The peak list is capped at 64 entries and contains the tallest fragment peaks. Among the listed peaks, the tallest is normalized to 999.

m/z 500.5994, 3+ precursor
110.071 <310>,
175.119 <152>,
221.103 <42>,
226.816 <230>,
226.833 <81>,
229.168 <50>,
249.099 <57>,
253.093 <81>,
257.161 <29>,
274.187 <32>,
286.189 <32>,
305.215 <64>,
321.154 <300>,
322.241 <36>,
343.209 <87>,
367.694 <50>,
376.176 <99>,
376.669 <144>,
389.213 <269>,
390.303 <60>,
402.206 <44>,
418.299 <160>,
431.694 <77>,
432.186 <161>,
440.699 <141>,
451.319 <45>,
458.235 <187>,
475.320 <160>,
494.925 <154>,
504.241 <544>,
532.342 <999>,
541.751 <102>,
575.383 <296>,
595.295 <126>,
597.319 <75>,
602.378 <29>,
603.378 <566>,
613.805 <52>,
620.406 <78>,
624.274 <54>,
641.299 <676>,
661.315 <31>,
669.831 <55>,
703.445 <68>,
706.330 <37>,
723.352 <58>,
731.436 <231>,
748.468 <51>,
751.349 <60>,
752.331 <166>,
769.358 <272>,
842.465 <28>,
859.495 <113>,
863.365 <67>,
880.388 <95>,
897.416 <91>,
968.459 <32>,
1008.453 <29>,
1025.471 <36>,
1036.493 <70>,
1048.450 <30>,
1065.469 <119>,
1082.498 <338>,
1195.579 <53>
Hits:
1. [TMTpro]-LGGAQQHDS[Formyl]VR | 90%
Mods: a TMTpro tag on the N-terminus and formylation on S9 | Molecular formula: C56[13C]7H103N19[15N]2O21 | Calculated mass: 1498.7813 Da | Mass error: -3.3 ppm | Intensity explained: 79% | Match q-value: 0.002 | Neutral mass: 1498.776 Da
Assigned peaks: 110.071 H immonium | 175.119 y(1) | 253.093 HD internal | 257.161 y(2)-NH3 | 274.187 y(2) | 305.215 whole tag | 321.154 y(5) 2+ | 376.176 y(6)-H2O 2+ | 376.669 y(6)-NH3 2+ | 389.213 y(3) | 390.303 a(1) | 418.299 b(1) | 440.699 y(7)-NH3 2+ | 475.320 b(2) | 494.925 p-NH3 3+ | 504.241 y(4) | 532.342 b(3) | 541.751 y(10) 2+ | 575.383 a(4) | 603.378 b(4) | 613.805 b(9) 2+ | 624.274 y(5)-NH3 | 641.299 y(5) | 703.445 a(5) | 731.436 b(5) | 751.349 y(6)-H2O | 752.331 y(6)-NH3 | 769.358 y(6) | 842.465 b(6)-NH3 | 859.495 b(6) | 880.388 y(7)-NH3 | 897.416 y(7) | 968.459 y(8) | 1008.453 y(9)-NH3 | 1025.471 y(9) | 1065.469 y(10)-NH3 | 1082.498 y(10)

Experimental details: Enzyme used for proteolysis: trypsin. Data were collected on Orbitrap Fusion Lumos.